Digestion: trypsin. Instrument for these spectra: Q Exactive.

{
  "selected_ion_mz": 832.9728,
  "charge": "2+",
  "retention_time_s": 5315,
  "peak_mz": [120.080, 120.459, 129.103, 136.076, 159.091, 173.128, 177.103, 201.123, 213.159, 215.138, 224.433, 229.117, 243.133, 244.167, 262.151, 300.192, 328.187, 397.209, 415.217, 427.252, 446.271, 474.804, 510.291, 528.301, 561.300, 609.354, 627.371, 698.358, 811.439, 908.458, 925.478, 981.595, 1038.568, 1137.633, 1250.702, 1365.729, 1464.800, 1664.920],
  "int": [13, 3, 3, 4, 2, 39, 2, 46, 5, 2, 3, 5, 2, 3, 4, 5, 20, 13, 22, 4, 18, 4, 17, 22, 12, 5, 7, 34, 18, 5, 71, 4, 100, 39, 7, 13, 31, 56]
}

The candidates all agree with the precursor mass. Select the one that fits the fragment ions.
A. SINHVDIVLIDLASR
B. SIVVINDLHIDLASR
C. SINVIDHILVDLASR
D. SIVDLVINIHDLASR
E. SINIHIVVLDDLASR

D fits best.

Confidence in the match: high
Ion assignments: {"173.128": "a2", "201.123": "b2", "213.159": "internal IV", "229.117": "internal DL", "262.151": "y2", "300.192": "b3", "328.187": "internal IVD", "397.209": "b4-H2O", "415.217": "b4", "427.252": "internal VDLV", "446.271": "y4", "510.291": "b5-H2O", "528.301": "b5", "561.300": "y5", "609.354": "b6-H2O", "627.371": "b6", "698.358": "y6", "811.439": "y7", "908.458": "y8-NH3", "925.478": "y8", "1038.568": "y9", "1137.633": "y10", "1250.702": "y11", "1365.729": "y12", "1464.800": "y13", "1664.920": "precursor"}